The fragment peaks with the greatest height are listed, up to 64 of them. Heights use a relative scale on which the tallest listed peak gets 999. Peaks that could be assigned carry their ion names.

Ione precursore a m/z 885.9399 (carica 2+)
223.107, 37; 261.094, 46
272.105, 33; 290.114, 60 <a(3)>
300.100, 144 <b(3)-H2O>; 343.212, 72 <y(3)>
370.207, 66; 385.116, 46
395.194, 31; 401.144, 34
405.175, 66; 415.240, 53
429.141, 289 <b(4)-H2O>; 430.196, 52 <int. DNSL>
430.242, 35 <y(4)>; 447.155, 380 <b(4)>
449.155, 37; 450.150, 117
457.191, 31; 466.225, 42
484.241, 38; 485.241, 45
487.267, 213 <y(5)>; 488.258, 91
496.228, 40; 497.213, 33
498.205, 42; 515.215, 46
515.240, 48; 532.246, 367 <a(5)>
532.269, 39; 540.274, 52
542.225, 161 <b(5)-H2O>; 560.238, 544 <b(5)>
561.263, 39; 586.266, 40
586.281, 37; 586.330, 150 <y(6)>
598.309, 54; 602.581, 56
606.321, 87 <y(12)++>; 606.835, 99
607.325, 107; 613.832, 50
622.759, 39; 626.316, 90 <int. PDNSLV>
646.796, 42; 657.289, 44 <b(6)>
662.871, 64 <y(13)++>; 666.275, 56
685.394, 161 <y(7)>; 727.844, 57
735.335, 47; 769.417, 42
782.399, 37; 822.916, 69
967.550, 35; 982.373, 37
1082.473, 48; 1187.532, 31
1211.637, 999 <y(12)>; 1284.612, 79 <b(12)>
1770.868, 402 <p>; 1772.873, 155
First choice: EGMEIPDNSLVVGSPAR
Confidence in the match: almost certain, 99%
Mods: none | Elemental formula: C74H123N21O27S | Explained intensity: 66% | Cleavages seen: 8 of 16 | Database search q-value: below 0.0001 | Protein's organism: Brucella abortus | Neutral mass: 1769.865 Da

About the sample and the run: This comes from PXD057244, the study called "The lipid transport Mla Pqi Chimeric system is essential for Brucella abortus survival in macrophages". Sample organism: Brucella abortus. Recorded for this sample: material: cell lysate; extract: Strep-tag affinity pull-down of MpcA (MagStrep XT beads). Protease used: trypsin. Note that the instrument was timsTOF Pro.